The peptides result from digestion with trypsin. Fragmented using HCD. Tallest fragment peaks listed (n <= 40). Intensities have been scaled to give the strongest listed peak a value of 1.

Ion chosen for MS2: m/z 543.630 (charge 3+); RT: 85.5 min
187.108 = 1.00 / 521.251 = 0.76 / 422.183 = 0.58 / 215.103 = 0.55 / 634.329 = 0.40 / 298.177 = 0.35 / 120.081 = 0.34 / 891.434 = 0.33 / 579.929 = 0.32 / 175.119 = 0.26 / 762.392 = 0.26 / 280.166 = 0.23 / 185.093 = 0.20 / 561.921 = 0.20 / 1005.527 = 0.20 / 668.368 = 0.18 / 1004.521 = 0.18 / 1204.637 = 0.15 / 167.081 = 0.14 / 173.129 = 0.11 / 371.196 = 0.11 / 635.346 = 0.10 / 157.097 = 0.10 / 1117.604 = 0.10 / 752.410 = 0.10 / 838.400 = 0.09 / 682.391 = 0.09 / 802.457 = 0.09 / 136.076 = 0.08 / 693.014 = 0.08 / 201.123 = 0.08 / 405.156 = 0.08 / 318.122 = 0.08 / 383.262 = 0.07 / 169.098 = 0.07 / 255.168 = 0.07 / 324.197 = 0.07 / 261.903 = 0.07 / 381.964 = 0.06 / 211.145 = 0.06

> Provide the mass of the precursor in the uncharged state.
1627.868 Da [(m/z − 1.00728) × 3].

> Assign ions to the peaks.
y1 +R at 175.119; y3 +SC(+57.02) at 422.183; y4 +V at 521.251; y5 +I at 634.329; y6 +Q at 762.392; y7 +E at 891.434; y8 +L at 1004.521; y9 +I at 1117.604; y10 +S at 1204.637; b2 +DV at 215.103; y2-NH3 at 318.122; y3-NH3 at 405.156; a2 at 187.108; int. PS-CO at 157.097; int. PS-H2O at 167.081; int. SI-CO at 173.129; int. PS at 185.093; int. SI at 201.123; int. LP at 211.145; int. LPS-H2O at 280.166; int. LPS at 298.177; int. LEQ at 371.196; y8 13C at 1005.527

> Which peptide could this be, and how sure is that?
1. DVLPSILEQIVSC(+57.02)R (prob. 0.99)

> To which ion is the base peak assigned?
The peak at m/z 187.108 is a2: the first 2 residues (DV), charge 1+, minus CO.

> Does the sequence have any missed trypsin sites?
No, none.